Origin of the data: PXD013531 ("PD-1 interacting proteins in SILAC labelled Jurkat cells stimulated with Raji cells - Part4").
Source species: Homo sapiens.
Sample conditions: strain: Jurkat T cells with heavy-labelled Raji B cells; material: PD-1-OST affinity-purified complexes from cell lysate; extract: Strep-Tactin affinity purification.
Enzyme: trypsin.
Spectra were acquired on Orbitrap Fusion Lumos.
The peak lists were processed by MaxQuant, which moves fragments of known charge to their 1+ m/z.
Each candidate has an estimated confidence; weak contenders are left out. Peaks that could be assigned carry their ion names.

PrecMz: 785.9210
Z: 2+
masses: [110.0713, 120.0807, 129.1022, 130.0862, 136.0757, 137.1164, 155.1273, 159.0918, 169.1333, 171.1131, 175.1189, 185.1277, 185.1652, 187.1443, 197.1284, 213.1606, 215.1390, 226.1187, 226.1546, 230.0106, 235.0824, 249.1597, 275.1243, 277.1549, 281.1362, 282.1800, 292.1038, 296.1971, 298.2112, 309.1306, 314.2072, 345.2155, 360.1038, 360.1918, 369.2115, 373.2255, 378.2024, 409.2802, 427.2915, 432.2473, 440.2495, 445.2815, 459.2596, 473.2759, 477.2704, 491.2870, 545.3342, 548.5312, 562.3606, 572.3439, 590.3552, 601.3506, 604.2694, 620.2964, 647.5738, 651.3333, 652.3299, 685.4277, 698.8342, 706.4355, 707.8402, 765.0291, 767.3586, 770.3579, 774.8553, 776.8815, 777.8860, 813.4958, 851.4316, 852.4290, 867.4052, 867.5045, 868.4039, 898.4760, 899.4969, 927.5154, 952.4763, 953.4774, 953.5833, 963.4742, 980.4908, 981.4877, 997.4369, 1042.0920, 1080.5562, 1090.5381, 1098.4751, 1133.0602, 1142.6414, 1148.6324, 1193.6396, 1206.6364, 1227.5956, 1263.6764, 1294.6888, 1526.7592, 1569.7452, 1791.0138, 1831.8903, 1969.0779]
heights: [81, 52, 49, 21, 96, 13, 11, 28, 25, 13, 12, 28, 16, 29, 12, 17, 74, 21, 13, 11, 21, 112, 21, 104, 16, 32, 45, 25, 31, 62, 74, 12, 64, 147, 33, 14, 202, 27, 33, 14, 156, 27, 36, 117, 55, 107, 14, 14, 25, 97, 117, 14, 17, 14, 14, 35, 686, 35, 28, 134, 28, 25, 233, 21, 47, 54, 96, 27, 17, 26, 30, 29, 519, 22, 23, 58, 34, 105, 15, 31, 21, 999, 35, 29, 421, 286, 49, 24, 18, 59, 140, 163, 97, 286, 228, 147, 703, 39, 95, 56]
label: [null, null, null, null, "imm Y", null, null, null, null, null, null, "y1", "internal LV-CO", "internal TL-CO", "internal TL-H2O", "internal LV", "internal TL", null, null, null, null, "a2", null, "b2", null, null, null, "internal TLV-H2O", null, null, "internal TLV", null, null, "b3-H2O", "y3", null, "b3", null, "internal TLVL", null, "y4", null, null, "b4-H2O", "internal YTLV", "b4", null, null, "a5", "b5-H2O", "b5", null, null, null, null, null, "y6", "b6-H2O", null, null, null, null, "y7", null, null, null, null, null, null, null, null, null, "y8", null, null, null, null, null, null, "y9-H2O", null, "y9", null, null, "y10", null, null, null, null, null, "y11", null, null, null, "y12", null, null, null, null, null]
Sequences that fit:
1. LYTLVLTDPDAPSR[Label:13C(6)15N(4)] 0.99
Calculated monoisotopic mass: 1569.8278 Da
Share of listed intensity explained: 57%
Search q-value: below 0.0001